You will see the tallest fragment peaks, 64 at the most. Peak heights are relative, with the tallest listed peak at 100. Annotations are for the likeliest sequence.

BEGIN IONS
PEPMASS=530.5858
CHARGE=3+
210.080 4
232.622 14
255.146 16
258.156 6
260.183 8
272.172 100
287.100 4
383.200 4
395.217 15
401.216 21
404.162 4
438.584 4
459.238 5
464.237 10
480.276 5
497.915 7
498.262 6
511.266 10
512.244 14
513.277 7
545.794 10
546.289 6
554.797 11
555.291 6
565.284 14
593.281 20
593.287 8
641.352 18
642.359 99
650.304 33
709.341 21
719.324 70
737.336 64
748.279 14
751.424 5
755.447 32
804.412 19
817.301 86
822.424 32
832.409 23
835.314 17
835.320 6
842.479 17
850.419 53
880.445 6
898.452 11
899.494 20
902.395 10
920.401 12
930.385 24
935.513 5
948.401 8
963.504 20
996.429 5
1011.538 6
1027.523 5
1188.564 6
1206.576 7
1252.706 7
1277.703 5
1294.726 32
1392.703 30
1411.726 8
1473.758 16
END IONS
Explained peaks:
272.17,y2+
401.22,y3+
642.36,y5+
755.45,y6+
842.48,y7+
899.49,y8+
258.16,b2+
395.22,b3+
748.28,b6+
835.31,b7+
948.40,b8+
255.15,y2-NH3+
383.20,y3-H2O+
511.27,y4-H2O+
512.24,y4-NH3+
464.24,b4-H3PO4+
232.62,b4-H3PO4++
593.28,b5-H3PO4+
650.30,b6-H3PO4+
737.34,b7-H3PO4+
817.30,b7-H2O+
850.42,b8-H3PO4+
930.39,b8-H2O+
963.50,b9-H3PO4+
546.29,b10-H3PO4++
920.40,a8+
ID: RTHS[Phospho]EGSLLQEPR
How sure: almost certain
Formula: C62H105N22O25P; Monoisotopic mass: 1588.7359 Da; Precursor mass error: -0.2 ppm; Explained intensity: 62%; Species: Homo sapiens

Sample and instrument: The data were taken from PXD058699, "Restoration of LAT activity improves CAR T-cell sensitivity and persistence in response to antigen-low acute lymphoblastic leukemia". Species of origin: Homo sapiens. Peptides were generated by digestion with trypsin. The instrument in this experiment was Q Exactive HF-X. Note that fragments of known charge are reported as if singly charged.